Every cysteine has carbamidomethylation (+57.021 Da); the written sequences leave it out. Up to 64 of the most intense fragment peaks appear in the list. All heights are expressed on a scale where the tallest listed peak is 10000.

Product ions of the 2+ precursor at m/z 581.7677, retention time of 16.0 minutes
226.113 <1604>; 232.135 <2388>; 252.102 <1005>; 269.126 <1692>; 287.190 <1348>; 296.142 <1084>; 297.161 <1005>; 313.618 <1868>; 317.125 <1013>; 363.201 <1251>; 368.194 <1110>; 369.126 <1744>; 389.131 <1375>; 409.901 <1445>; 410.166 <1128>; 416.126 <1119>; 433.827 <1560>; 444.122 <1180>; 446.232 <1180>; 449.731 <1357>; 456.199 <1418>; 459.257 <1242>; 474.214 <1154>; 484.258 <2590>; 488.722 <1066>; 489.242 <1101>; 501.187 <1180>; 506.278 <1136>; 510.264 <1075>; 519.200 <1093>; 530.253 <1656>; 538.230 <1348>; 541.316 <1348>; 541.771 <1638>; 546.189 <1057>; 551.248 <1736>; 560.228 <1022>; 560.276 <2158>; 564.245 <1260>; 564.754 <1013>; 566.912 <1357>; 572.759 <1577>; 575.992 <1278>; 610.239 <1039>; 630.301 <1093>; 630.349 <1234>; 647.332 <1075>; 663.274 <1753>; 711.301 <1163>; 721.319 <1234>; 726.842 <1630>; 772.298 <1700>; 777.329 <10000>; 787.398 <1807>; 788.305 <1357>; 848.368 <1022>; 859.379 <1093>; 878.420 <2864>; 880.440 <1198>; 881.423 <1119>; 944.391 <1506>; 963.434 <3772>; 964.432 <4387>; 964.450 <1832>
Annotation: 269.126: b3-H2O | 317.125: internal-VGC | 368.194: b4-H2O | 446.232: y4 | 560.276: y5 | 572.759: parent-H2O(2+) | 777.329: y7 | 859.379: y8-NH3 | 963.434: y9 | 964.432: y9 iso1
Peptide call: AQSVGCNVDGR [0.85]
Modified residues: only the fixed ones
Chemical formula: C44H75N17O18S
Precursor mass error: +1.0 ppm
Bonds covered: 4 of 10
Protein: Large ribosomal subunit protein uL11 (RPL12, P30050)
Residues: 136-146
Species: Homo sapiens
Order taken from the database: A1-Q2, S3-V4, G5-C6, V8-R11

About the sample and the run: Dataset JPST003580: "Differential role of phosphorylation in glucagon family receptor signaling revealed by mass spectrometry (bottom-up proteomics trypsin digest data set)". The analysed material came from Homo sapiens. Recorded for this sample: strain: FreeStyle 293-F; material: cells; treatment: vehicle (DMSO); time: 10 min. Digestion enzyme: trypsin.